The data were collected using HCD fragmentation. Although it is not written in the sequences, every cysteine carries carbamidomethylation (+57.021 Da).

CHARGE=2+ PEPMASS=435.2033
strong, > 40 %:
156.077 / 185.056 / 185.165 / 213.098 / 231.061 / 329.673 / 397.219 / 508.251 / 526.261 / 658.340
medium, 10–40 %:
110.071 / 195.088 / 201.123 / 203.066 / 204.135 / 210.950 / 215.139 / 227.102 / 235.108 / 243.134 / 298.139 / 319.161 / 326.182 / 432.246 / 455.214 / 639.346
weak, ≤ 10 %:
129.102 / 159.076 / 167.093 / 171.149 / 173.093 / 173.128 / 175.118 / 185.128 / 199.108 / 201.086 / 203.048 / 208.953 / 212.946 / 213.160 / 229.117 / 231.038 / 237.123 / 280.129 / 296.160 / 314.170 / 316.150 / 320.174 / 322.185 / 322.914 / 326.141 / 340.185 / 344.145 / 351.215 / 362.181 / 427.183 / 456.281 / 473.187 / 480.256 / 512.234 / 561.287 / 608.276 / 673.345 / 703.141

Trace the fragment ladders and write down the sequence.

The precursor appears at m/z 435.2033 with charge 2+; its neutral mass is 868.392 Da.

Beginning at water plus a proton (19.018), read the y ions from the C-terminus:
y1 156.077: +137.059 = H
y2 213.098: +57.021 = G
y3 326.182: +113.084 = L/I
y4 397.219: +71.037 = A
y5 526.261: +129.042 = E
y6 639.346: +113.085 = L/I
Delta (MH+ - last y): 230.05 = a mass that would fit D + D

The b ladder begins at 1.007 (a proton) and is read from the N-terminus:
b2 231.061: +230.054 = a mass that would fit D + D
b3 344.145: +113.084 = L/I
b4 473.187: +129.042 = E

These singly charged ions give only part of the sequence: <230.054>LEALGH. L is written for L/I.

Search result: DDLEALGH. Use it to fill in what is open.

DD accounts for the 230.054 gap (calc. 230.054).
Whole peptide: calculated 868.393 Da, measured 868.392.

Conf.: 99%
Assignments:
| m/z | ion |
|---|---|
| 156.077 | y1 |
| 213.098 | y2 |
| 326.182 | y3 |
| 397.219 | y4 |
| 526.261 | y5 |
| 639.346 | y6 |
| 320.174 | y6++ |
| 231.061 | b2 |
| 344.145 | b3 |
| 473.187 | b4 |
| 195.088 | y2-H2O |
| 508.251 | y5-H2O |
| 203.066 | a2 |
| 316.150 | a3 |
| 173.093 | EA-CO internal |
| 185.128 | AL internal |
| 201.086 | EA internal |
| 201.123 | DL-CO internal |
| 215.139 | LE-CO internal |
| 229.117 | DL internal |
| 243.134 | LE internal |
| 296.160 | LEA-H2O internal |
| 314.170 | LEA internal |
| 110.071 | immonium H |